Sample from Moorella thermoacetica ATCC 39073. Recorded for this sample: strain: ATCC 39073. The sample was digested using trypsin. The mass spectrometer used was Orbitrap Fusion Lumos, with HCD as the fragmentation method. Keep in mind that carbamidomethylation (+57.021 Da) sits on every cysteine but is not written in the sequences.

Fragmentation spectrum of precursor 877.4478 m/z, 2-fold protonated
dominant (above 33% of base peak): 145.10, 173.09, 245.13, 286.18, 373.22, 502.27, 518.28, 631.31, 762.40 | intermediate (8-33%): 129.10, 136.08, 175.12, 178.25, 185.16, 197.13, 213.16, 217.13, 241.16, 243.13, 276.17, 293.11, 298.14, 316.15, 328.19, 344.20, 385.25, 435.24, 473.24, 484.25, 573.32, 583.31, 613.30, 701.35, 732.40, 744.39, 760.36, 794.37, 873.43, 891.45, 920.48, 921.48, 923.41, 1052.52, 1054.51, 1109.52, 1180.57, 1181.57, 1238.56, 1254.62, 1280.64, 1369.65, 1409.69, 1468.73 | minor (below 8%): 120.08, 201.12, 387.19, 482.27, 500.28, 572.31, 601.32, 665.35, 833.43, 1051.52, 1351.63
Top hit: TALVDTVYEPFKEEL [0.99]
Calculated monoisotopic mass: 1752.8822 Da | Intensity explained: 69% | Bond coverage: 10 of 14 | Residues whose order the peaks leave open: T1-A2, K12-L15
Labelled peaks:
  518.28 y(4)
  665.35 y(5)
  762.40 y(6)
  891.45 y(7)
  1054.51 y(8)
  1254.62 y(10)
  1369.65 y(11)
  1468.73 y(12)
  173.09 b(2)
  286.18 b(3)
  385.25 b(4)
  500.28 b(5)
  601.32 b(6)
  243.13 y(2)-18
  744.39 y(6)-18
  873.43 y(7)-18
  1351.63 y(11)-18
  482.27 b(5)-18
  583.31 b(6)-18
  145.10 a(2)
  185.16 internal LV-28
  201.12 internal TV
  213.16 internal LV
  217.13 internal PF-28
  245.13 internal PF
  276.17 internal FK
  293.11 internal YE
  298.14 internal VDT-18
  316.15 internal VDT
  328.19 internal LVD
  373.22 internal PFK
  502.27 internal EPFK
  631.31 internal PFKEE
  120.08 imm. F
  136.08 imm. Y